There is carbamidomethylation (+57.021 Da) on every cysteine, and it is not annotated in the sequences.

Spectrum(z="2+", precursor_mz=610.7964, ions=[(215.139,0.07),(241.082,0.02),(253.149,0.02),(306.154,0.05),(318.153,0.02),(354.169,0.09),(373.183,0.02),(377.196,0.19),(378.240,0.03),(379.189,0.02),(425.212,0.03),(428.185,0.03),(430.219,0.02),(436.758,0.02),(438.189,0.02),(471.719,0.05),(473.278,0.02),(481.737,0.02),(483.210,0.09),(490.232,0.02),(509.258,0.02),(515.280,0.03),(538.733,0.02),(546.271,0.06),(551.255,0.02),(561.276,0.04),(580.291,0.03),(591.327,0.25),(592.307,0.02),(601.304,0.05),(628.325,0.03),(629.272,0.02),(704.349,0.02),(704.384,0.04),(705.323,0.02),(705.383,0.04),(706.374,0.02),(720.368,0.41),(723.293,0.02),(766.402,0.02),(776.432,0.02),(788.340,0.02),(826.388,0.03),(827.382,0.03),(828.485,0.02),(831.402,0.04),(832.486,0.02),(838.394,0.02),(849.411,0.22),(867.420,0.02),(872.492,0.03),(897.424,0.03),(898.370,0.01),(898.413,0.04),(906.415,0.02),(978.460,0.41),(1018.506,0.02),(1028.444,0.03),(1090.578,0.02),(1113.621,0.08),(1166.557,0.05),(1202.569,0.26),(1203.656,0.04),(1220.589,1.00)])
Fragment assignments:
306.15 → y2
377.20 → y3
591.33 → y4
720.37 → y5
849.41 → y6
425.21 → y6(2+)
978.46 → y7
546.27 → y8(2+)
831.40 → y6-18
354.17 → b3-18
483.21 → b4-18
826.39 → b6-18
897.42 → b7-18
898.41 → b7-17
1028.44 → b8-18
215.14 → a2
Ranking:
1. ELEEEK[+86.0368]AMR (confidence 0.90)
Mods: hydroxyisobutyrylation on K6; Formula: C50H85N13O20S; From protein: CD2-associated protein (Cd2ap, Q9JLQ0); Species: Mus musculus

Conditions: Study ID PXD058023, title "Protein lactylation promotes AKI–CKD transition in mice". Organism: Mus musculus. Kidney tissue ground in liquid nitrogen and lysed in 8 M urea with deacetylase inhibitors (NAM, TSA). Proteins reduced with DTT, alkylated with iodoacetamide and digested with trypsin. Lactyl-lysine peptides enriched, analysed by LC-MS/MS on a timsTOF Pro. Recorded for this sample: material: kidney. For digestion, trypsin was used. The measurements were made on timsTOF Pro. Fragment m/z values are singly charged equivalents where a charge could be assigned, and as recorded otherwise.